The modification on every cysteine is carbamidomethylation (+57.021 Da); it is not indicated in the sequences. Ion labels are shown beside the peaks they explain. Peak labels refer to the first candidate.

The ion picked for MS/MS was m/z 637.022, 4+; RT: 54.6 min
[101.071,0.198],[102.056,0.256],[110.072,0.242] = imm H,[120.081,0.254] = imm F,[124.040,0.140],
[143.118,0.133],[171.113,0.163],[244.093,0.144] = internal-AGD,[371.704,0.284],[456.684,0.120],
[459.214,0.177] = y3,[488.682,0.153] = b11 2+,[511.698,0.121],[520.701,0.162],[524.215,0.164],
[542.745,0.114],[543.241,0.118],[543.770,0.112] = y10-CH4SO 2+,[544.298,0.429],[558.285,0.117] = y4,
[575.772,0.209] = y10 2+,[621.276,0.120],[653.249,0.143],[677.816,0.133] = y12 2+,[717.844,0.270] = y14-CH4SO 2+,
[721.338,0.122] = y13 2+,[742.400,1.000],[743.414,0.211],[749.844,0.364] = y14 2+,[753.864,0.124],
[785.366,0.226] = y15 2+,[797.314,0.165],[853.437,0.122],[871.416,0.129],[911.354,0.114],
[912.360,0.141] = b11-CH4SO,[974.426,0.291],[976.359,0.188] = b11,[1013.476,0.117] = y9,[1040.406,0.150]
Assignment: GM[Oxidation]GGHGYGAGDAGSGFHGGGHFVHM[Oxidation]R
Chance of being right: 90%
Modified residues: oxidation on M2 and oxidation on M25
Formula: C107H149N37O33S2
Explained intensity: 37%
Bond coverage: 8 of 25
Observed mass: 2544.059 Da

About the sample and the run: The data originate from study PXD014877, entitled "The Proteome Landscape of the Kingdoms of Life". Digestion of the proteins employed trypsin. Run on Q Exactive, fragmented with HCD.